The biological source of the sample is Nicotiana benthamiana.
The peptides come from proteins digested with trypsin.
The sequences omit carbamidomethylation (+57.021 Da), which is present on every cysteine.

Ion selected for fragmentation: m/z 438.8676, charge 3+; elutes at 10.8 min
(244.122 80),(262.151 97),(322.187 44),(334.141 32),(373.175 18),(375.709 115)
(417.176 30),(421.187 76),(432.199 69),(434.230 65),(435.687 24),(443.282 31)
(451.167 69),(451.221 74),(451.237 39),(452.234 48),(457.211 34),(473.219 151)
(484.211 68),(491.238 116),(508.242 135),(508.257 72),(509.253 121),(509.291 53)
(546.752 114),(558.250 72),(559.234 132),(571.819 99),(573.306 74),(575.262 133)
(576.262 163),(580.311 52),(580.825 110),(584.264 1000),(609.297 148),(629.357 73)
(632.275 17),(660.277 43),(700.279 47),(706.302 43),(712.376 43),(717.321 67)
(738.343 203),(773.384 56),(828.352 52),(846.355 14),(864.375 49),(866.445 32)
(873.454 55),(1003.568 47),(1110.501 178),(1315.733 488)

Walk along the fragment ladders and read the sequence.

The precursor's neutral mass is 1313.581 Da, given m/z 438.8676 and charge 3+.

y-ion series, C-terminus onward, starting at 19.018 (water plus a proton):
y2 322.187: +303.169 = perhaps F + R (order unknown)
y3 451.237: +129.050 = E
y4 508.257: +57.020 = G
y5 609.297: +101.040 = T
y6 738.343: +129.046 = E
y7 866.445: +128.102 = K
y9 1110.501: +244.056 = perhaps D + E (order unknown)
From the last y ion to the whole peptide (MH+): 204.09 = perhaps F + G (order unknown)

b series from the N-terminal end, starting value H+ (1.007):
b ion 334.141: +333.134 = perhaps F + W, or M(+15.99) + W (order unknown)
b ion 706.302: +372.161 = possibly W + W
b ion 864.375: +158.073 = perhaps A + S, or G + T (order unknown)
Gap from the last b ion to MH+ - H2O: 432.20 = a gap, not read here

Between the cleavages of b 334.141 and y 1110.501, by the precursor mass: 129.05 = E
Between the cleavages of b 334.141 and y 866.445, by the precursor mass: 115.01 = D

Putting the steps together: (204.09 Da)EDKETGE(303.169 Da). This is not a full sequence.

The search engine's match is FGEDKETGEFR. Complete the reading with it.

Gap 204.09 -> FG (204.090)
Gap 303.169 -> FR (303.170)
Its calculated mass is 1313.589 Da, and the precursor gives 1313.581.

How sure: 0.99
Fragment annotation:
- 322.187: y2
- 334.141: b3
- 373.175: int(EDK)
- 451.237: y3
- 491.238: y8^2
- 508.257: y4
- 546.752: y9-H2O^2
- 575.262: y10-H2O^2
- 584.264: y10^2
- 609.297: y5
- 706.302: b6
- 738.343: y6
- 846.355: b8-H2O
- 864.375: b8
- 866.445: y7
- 1110.501: y9